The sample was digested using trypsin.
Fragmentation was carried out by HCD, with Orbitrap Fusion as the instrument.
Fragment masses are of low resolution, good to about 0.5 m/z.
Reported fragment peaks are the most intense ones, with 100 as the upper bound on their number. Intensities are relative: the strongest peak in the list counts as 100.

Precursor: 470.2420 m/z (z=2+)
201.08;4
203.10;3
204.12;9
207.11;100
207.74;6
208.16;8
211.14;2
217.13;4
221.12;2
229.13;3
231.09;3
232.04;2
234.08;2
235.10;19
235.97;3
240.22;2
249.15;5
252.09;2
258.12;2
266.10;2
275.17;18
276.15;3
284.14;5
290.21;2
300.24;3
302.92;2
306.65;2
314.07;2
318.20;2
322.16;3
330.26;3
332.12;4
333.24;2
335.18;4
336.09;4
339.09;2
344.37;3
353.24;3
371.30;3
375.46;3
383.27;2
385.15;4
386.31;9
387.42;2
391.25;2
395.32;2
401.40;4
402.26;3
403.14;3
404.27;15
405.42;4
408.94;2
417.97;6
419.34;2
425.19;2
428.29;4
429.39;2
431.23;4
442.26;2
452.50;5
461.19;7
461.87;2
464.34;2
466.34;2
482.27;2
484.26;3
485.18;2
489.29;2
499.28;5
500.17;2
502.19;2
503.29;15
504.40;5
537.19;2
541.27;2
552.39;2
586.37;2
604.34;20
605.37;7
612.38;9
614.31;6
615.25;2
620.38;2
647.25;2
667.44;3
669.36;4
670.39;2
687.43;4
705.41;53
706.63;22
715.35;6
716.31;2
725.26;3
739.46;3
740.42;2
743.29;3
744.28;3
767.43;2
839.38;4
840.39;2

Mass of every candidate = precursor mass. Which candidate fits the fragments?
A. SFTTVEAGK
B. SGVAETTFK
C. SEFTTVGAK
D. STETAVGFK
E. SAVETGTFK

Answer A: SFTTVEAGK. b and y ions with a match: 12 for A, 1 for B, 2 for C, 2 for D and 5 for E.

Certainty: 99%
Interpreted peaks: 204.12 = y2, 207.11 = a2, 217.13 = b2-H2O, 235.10 = b2, 258.12 = y3-NH3, 275.17 = y3, 318.20 = b3-H2O, 336.09 = b3, 404.27 = y4, 405.42 = y4 M+1, 503.29 = y5, 504.40 = y5 M+1, 586.37 = y6-H2O, 604.34 = y6, 605.37 = y6 M+1, 705.41 = y7